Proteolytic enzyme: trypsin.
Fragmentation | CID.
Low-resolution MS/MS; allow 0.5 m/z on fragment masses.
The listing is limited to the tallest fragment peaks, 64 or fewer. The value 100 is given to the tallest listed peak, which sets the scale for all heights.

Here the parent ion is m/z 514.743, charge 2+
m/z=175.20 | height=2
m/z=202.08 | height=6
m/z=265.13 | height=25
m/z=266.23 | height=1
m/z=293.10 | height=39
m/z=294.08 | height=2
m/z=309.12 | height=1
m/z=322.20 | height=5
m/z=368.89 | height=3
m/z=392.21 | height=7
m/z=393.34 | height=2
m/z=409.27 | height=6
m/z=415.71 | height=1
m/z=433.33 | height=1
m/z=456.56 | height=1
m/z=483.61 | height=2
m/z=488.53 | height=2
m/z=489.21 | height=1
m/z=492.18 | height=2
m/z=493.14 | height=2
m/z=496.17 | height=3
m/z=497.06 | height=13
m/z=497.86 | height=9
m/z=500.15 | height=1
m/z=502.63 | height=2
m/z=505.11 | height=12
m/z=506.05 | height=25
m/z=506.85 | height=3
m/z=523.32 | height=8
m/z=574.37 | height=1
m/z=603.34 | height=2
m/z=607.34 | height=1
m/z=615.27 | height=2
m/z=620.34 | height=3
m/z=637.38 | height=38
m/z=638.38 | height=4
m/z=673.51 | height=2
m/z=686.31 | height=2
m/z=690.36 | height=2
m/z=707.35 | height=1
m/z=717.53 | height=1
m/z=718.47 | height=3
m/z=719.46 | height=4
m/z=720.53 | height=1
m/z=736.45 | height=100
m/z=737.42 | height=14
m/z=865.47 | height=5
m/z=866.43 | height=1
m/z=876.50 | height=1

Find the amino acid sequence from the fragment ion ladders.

Since the precursor at m/z 514.743 has charge 2+, its neutral mass is 1027.471 Da.

In the y series, reading runs from the C-terminus and begins at water plus a proton (19.018):
y1 175.20: +156.18 = R
y2 322.20: +147.00 = F
y3 409.27: +87.07 = S
y4 523.32: +114.05 = N
y5 637.38: +114.06 = N
y6 736.45: +99.07 = V
y7 865.47: +129.02 = E
Subtract the last y ion from the whole peptide (MH+): 163.01 = Y

b series, N-terminal residue first, counted from a proton (1.007):
b2 293.10: +292.09 = a gap consistent with E + Y
b ion 707.35: +414.25 = a gap of unknown composition
Last b ion to MH+ minus water: 303.12 = a gap consistent with F + R, or M(+15.99) + R

The peptide comes out as YEVNNSFR, calculated mass 1027.472 Da.

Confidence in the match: 0.99
Annotated peaks:
175.20 → y1+
265.13 → a2+
293.10 → b2+
322.20 → y2+
368.89 → y6++
409.27 → y3+
506.05 → p-H2O++
523.32 → y4+
637.38 → y5+
638.38 → y5+ iso1
690.36 → b6-NH3+
707.35 → b6+
718.47 → y6-H2O+
719.46 → y6-NH3+
720.53 → y6-NH3+ iso1
736.45 → y6+
737.42 → y6+ iso1
865.47 → y7+
866.43 → y7+ iso1